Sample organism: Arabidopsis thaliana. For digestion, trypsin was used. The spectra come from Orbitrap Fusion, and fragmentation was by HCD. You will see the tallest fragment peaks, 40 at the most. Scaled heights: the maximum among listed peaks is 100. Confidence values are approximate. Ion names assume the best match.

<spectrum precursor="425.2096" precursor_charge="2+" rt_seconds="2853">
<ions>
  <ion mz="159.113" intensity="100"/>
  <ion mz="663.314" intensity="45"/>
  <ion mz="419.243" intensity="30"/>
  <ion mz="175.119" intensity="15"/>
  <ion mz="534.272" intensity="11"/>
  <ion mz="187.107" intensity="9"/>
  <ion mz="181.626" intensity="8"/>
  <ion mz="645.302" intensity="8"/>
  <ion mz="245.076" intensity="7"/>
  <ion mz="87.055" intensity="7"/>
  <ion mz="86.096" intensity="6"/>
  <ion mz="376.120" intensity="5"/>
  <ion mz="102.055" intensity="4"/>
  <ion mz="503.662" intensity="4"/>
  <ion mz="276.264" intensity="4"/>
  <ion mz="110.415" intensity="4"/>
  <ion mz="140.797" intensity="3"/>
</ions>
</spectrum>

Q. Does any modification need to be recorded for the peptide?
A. None to report.

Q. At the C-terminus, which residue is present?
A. Arginine, symbol R.

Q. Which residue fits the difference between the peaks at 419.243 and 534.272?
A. Spacing 115.029 -> aspartate (D), residue mass 115.027.

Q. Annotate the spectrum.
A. y1 +R at 175.12, y3 +ML at 419.24, y4 +D at 534.27, y5 +E at 663.31, b2 +SV at 187.11, y5-H2O at 645.30, a2 at 159.11, internal-ED at 245.08, internal-EDM at 376.12, Imm-L/I at 86.10, Imm-E at 102.06

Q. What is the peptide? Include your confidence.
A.
1) SVEDMLR, probability 0.95

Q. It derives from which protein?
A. Nucleusenvelope protein (At2g43630, Q8VYY8), residues 105 to 111; it is shared, with other genes numbering 5.

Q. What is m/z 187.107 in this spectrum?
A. The ion b2 accounts for m/z 187.107: the first 2 residues (SV), charge 1+.

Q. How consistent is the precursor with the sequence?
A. Compared with the calculated m/z (425.2104), the error amounts to -1.8 ppm.